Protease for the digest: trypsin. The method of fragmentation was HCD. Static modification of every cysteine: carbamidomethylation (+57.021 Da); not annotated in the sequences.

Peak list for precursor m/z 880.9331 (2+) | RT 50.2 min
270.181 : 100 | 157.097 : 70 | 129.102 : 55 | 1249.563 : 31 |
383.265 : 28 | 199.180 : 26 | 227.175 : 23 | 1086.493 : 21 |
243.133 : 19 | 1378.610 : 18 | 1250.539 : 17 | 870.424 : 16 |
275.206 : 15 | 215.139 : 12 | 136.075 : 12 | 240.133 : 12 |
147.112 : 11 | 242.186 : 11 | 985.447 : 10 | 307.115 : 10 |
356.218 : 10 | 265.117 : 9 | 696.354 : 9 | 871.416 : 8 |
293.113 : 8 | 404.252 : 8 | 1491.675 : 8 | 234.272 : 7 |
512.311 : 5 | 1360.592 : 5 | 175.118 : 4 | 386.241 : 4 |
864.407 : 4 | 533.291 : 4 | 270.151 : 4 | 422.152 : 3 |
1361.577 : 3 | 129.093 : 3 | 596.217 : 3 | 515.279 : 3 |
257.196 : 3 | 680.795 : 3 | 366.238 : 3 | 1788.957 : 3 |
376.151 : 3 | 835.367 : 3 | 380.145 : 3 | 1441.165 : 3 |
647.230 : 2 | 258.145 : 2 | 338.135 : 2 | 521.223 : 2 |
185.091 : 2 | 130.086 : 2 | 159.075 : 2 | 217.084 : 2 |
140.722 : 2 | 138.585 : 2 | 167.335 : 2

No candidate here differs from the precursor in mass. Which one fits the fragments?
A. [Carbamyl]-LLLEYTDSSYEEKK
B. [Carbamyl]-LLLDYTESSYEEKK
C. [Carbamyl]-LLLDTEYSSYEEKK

A: [Carbamyl]-LLLEYTDSSYEEKK. Matched b and y fragment ions: 15 for A, 11 for B and 11 for C.

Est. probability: 0.99
Interpreted peaks:
129.102: a1
130.086: y1-NH3
136.075: Y immonium
147.112: y1
157.097: b1
199.180: int(LL-CO)
215.139: int(LE-CO)
217.084: int(TD)
227.175: int(LL)
240.133: int(EK-H2O)
242.186: a2
243.133: int(LE)
257.196: y2-H2O
258.145: int(EK)
265.117: int(YT)
270.181: b2
275.206: y2
293.113: int(EY)
338.135: int(SSY)
356.218: int(LLE)
380.145: int(YTD)
383.265: b3
386.241: y3-H2O
404.252: y3
422.152: int(YEE)
512.311: b4
515.279: y4-H2O
533.291: y4
680.795: y11-H2O²⁺
696.354: y5
870.424: y7
985.447: y8
1086.493: y9
1249.563: y10
1360.592: y11-H2O
1361.577: y11-NH3
1378.610: y11
1491.675: y12